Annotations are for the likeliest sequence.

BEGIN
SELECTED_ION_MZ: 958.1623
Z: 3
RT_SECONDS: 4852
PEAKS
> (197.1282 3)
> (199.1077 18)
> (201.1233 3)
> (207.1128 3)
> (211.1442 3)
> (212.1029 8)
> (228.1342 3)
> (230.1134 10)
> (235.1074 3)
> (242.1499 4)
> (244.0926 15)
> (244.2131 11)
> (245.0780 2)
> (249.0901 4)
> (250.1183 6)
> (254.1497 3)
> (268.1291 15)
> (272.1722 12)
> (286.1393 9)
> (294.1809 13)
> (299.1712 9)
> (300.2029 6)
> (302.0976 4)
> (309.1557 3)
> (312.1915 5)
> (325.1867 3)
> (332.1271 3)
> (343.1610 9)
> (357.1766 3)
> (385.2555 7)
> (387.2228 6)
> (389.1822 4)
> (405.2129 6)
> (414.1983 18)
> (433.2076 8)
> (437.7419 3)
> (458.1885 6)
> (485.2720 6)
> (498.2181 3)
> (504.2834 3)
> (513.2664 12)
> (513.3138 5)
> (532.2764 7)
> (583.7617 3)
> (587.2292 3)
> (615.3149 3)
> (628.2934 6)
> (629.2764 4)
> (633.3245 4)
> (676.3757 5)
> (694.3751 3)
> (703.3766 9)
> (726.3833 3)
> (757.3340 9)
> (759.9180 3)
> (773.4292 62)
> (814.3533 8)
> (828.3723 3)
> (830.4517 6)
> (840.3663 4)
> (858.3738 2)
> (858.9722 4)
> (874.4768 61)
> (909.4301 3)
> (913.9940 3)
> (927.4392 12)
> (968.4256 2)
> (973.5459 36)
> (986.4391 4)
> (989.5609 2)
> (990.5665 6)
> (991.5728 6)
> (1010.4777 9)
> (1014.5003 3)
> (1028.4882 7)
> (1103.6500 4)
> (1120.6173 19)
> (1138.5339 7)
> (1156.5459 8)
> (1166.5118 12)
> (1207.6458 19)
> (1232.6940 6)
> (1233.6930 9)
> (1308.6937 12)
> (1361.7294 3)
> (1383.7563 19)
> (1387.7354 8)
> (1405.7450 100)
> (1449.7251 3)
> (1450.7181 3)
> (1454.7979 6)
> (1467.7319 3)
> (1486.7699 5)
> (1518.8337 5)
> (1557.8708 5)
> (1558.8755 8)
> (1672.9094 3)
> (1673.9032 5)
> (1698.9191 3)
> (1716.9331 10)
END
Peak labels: 199.1077 (internal PT), 201.1233 (internal VT), 207.1128 (internal SF-CO), 211.1442 (internal LP), 212.1029 (internal TQ-H2O), 228.1342 (internal VQ), 230.1134 (internal TQ), 235.1074 (internal SF), 242.1499 (internal QL), 244.0926 (internal QD), 245.0780 (internal DE), 268.1291 (internal PTS-H2O), 272.1722 (y2), 286.1393 (internal PTS), 294.1809 (internal PTL-H2O), 299.1712 (b3), 302.0976 (internal DEG), 312.1915 (internal PTL), 343.1610 (internal VQD), 385.2555 (y3), 387.2228 (y6^2), 389.1822 (internal PYQ), 405.2129 (internal YQL), 414.1983 (b4), 433.2076 (internal PTSF), 437.7419 (y7^2), 458.1885 (internal QDVD), 485.2720 (a5), 513.2664 (b5), 513.3138 (y4), 532.2764 (internal PTSFV), 628.2934 (b6), 633.3245 (internal PTSFVT), 676.3757 (y5), 694.3751 (y12-H2O^2), 703.3766 (y12^2), 757.3340 (b7), 759.9180 (y13^2), 773.4292 (y6), 814.3533 (b8), 858.9722 (y15^2), 874.4768 (y7), 909.4301 (b9-H2O), 913.9940 (y16-H2O^2), 927.4392 (b9), 973.5459 (y8), 1010.4777 (b10-H2O), 1028.4882 (b10), 1120.6173 (y9), 1138.5339 (b11-H2O), 1156.5459 (b11), 1207.6458 (y10), 1308.6937 (y11), 1387.7354 (y12-H2O), 1405.7450 (y12), 1449.7251 (b14-H2O), 1450.7181 (b14-H2O 13C), 1467.7319 (b14), 1518.8337 (y13), 1698.9191 (y15-H2O), 1716.9331 (y15)
Sequences that fit: {"AVQDVDEGLTQPTLPTSFVTPYQLPR": 0.99}
PTMs: none
Monoisotopic mass: 2871.4654 Da
Bonds covered: 21 of 25
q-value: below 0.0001
Protein: Peptidase C1A papain C-terminal domain-containing protein (EHI_093970, C4LYI8)
Location: 61-86
Order taken from the database: A1-Q3, P12-T13, P25-R26

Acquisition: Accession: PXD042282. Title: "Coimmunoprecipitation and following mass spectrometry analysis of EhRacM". Species of origin: Entamoeba histolytica HM-1:IMSS. Sample details: strain: HM-1:IMSS; material: trophozoites; genotype: empty vector (pEhEx-HA mock); treatment: DSP crosslinking; medium: BIS medium; extract: anti-HA co-immunoprecipitation eluate. Enzyme used for proteolysis: trypsin. The mass spectrometer used for acquisition was Orbitrap Fusion Lumos.